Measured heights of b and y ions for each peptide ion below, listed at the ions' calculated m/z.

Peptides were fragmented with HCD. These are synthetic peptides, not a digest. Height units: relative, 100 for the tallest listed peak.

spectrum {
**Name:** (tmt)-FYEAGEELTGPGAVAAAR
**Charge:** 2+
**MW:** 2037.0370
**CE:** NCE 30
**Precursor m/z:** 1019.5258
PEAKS
* 175.119;44 y1
* 246.156;7 y2
* 317.193;11 y3
* 377.239;100 b1
* 388.230;17 y4
* 487.299;8 y5
* 540.302;53 b2
* 558.336;6 y6
* 615.357;3 y7
* 669.345;97 b3
* 712.410;30 y8
* 740.382;46 b4
* 769.432;47 y9
* 797.403;21 b5
* 870.479;43 y10
* 926.446;40 b6
* 983.563;48 y11
* 1055.488;70 b7
* 1112.606;39 y12
* 1168.572;47 b8
* 1241.648;15 y13
* 1269.620;34 b9
* 1298.670;60 y14
* 1326.641;27 b10
* 1369.707;73 y15
* 1480.716;11 b12
* 1498.750;34 y16
* 1551.753;8 b13
* 1650.821;6 b14
* 1661.813;47 y17
* 1721.858;5 b15
* 1792.896;5 b16
* 1863.933;10 b17
}

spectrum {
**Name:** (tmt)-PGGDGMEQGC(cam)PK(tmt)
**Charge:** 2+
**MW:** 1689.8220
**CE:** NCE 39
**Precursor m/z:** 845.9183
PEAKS
* 376.276;16 y1
* 384.244;13 b2
* 441.266;5 b3
* 473.328;100 y2
* 556.293;53 b4
* 613.314;11 b5
* 633.359;12 y3
* 690.381;23 y4
* 744.355;14 b6
* 818.439;14 y5
* 873.397;21 b7
* 947.482;7 y6
* 1001.456;12 b8
* 1058.477;9 b9
* 1135.544;13 y8
* 1218.508;8 b10
}

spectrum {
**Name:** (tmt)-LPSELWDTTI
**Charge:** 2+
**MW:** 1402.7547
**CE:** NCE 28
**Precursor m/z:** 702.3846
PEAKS
* 132.102;3 y1
* 233.150;32 y2
* 334.197;5 y3
* 343.254;13 b1
* 449.224;1 y4
* 527.339;3 b3
* 635.304;2 y5
* 656.382;28 b4
* 769.466;100 b5
* 955.545;33 b6
* 1070.572;35 b7
* 1171.620;19 b8
}

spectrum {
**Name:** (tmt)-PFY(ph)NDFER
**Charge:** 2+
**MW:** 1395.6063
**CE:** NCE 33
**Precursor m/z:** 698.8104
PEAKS
* 175.119;74 y1
* 304.162;12 y2
* 451.230;100 y3
* 474.291;20 b2
* 566.257;3 y4
* 680.300;4 y5
* 717.321;7 b3
* 831.364;11 b4
* 923.329;5 y6
* 946.391;80 b5
* 1070.398;6 y7
* 1093.459;12 b6
* 1222.502;34 b7
}

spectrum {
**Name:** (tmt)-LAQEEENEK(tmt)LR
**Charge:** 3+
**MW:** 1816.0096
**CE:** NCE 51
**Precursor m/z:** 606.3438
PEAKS
* 175.119;100 y1
* 288.203;16 y2
* 323.234;5 y3(2+)
* 343.254;98 b1
* 387.755;2 y4(2+)
* 414.291;98 b2
* 444.777;5 y5(2+)
* 509.298;1 y6(2+)
* 542.350;61 b3
* 573.819;1 y7(2+)
* 645.461;6 y3
* 671.393;35 b4
* 774.503;1 y4
* 800.435;14 b5
* 888.546;3 y5
* 929.478;5 b6
* 1017.589;3 y6
* 1043.521;3 b7
* 1146.632;3 y7
* 1172.563;2 b8
* 1275.674;2 y8
}

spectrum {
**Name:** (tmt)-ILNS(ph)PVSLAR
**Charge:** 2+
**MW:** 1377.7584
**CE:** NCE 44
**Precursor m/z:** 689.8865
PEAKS
* 175.119;98 y1
* 246.156;16 y2
* 343.254;100 b1
* 359.240;13 y3
* 446.272;19 y4
* 456.338;52 b2
* 545.341;2 y5
* 570.381;43 b3
* 642.393;65 y6
}

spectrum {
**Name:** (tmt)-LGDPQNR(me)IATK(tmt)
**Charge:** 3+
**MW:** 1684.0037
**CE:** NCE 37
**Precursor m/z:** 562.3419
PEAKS
* 331.226;1 y4(2+)
* 343.254;3 b1
* 376.276;4 y1
* 400.276;2 b2
* 416.284;1 y5(2+)
* 477.323;6 y2
* 512.790;2 b7(2+)
* 515.303;65 b3
* 548.361;13 y3
* 585.861;100 y8(2+)
* 612.355;1 b4
* 661.445;7 y4
* 671.886;2 y10(2+)
* 740.414;2 b5
* 854.457;1 b6
}

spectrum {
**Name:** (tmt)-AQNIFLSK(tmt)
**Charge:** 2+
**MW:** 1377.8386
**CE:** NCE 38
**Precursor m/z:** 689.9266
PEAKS
* 301.207;100 b1
* 376.276;62 y1
* 429.266;64 b2
* 463.308;90 y2
* 543.309;92 b3
* 576.392;47 y3
* 656.393;62 b4
* 723.460;62 y4
* 803.461;46 b5
* 836.544;15 y5
* 916.545;24 b6
* 950.587;16 y6
* 1003.577;9 b7
* 1078.646;12 y7
}

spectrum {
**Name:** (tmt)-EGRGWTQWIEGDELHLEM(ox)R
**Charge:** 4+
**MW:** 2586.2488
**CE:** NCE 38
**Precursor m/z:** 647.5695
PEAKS
* 175.119;18 y1
* 286.671;3 b3(2+)
* 322.154;15 y2
* 351.174;45 y5(2+)
* 359.213;6 b1
* 407.716;12 y6(2+)
* 408.222;6 b5(2+)
* 451.197;17 y3
* 458.746;5 b6(2+)
* 472.237;3 y7(2+)
* 522.775;46 b7(2+)
* 529.750;1 y8(2+)
* 558.261;3 y9(2+)
* 564.281;36 y4
* 572.335;1 b3
* 615.815;58 b8(2+)
* 622.782;2 y10(2+)
* 629.357;2 b4
* 672.357;32 b9(2+)
* 675.332;12 b15(3+)
* 679.324;1 y11(2+)
* 701.340;19 y5
* 713.027;3 b16(3+)
* 736.878;30 b10(2+)
* 756.041;3 b17(3+)
* 765.389;9 b11(2+)
* 814.424;7 y6
* 815.436;4 b5
* 822.902;100 b12(2+)
* 886.917;5 y14(2+)
* 887.423;83 b13(2+)
* 943.467;3 y7
* 943.965;28 b14(2+)
* 1044.542;3 b7
* 1230.622;2 b8
}

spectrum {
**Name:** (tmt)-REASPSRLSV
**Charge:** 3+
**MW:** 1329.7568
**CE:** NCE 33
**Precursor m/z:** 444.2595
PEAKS
* 118.086;16 y1
* 193.639;19 b1(2+)
* 205.118;33 y2
* 258.161;30 b2(2+)
* 293.679;12 b3(2+)
* 329.698;40 y6(2+)
* 337.195;41 b4(2+)
* 373.214;6 y7(2+)
* 429.238;20 b6(2+)
* 507.288;6 b7(2+)
* 561.336;25 y5
* 586.351;4 b3
* 658.388;100 y6
* 745.420;21 y7
* 816.457;16 y8
* 945.500;6 y9
}